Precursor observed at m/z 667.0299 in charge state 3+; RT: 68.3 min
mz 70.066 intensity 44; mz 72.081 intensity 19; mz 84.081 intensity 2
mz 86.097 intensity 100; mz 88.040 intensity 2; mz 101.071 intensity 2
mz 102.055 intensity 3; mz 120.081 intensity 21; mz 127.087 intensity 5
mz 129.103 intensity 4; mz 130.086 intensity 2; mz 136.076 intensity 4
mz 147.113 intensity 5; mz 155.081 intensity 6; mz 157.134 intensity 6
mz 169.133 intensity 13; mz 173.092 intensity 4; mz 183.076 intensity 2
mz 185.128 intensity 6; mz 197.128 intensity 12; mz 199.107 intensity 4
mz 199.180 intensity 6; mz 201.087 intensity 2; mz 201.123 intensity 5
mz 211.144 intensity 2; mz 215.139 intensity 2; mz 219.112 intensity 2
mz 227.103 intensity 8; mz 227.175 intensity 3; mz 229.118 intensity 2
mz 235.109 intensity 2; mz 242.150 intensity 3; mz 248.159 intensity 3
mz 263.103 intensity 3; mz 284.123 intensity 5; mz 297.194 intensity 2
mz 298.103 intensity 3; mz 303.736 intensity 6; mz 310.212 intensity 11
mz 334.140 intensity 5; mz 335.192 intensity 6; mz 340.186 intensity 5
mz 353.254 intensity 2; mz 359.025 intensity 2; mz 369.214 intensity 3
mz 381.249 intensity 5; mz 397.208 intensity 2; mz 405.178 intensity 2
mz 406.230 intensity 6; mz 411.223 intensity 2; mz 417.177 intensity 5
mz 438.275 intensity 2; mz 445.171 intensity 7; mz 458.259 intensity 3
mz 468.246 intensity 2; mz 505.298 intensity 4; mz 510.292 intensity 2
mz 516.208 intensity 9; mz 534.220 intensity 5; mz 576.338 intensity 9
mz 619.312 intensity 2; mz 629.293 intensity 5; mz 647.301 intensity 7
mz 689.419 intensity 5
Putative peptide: EADFALPVLAGPEIAVASTK [0.99]
Modifications: none
Elemental formula: C91H147N21O29
Calculated mass: 1998.0674 Da
Precursor mass error: +0.3 ppm
Matched intensity: 90%
Bond coverage: 11 of 19
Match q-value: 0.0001
Order not shown by the fragments: E1-A2, D3-A5, P7-G11, P12-E13
Peak labels: 70.066 imm(P), 72.081 imm(V), 84.081 imm(K-NH3), 86.097 imm(L/I), 88.040 imm(D), 102.055 a1, 120.081 imm(F), 127.087 int. GP-CO, 129.103 y1-H2O, 130.086 y1-NH3, 147.113 y1, 155.081 int. GP, 157.134 int. AL-CO, 169.133 int. PV-CO, 173.092 a2, 183.076 b2-H2O, 185.128 int. AL, 197.128 int. PV, 199.107 int. PE-CO, 201.087 b2, 211.144 int. LP, 219.112 int. FA, 227.103 int. PE, 235.109 int. DF-CO, 242.150 int. LAG, 248.159 y2, 263.103 int. DF, 284.123 int. GPE, 298.103 b3-H2O, 310.212 int. LPV, 334.140 int. ADF, 335.192 y3, 340.186 int. PEI, 381.249 int. ALPV, 397.208 int. GPEI, 405.178 int. ADFA, 406.230 y4, 411.223 int. PEIA, 445.171 b4-H2O, 458.259 y9^2, 505.298 y5, 510.292 int. PEIAV, 516.208 b5-H2O, 534.220 b5, 576.338 y6, 619.312 a6, 629.293 b6-H2O, 647.301 b6, 689.419 y7

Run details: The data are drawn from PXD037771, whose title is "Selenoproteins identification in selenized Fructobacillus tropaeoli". This sample is of Fructobacillus tropaeoli origin. The sample: strain: CRL 2034; material: cell-free extract; medium: MRSf; time: 24 h growth; extract: size-exclusion chromatography selenium peak fraction, trypsin digest. Protease used: trypsin. The spectra come from Q Exactive HF, and fragmentation was by HCD.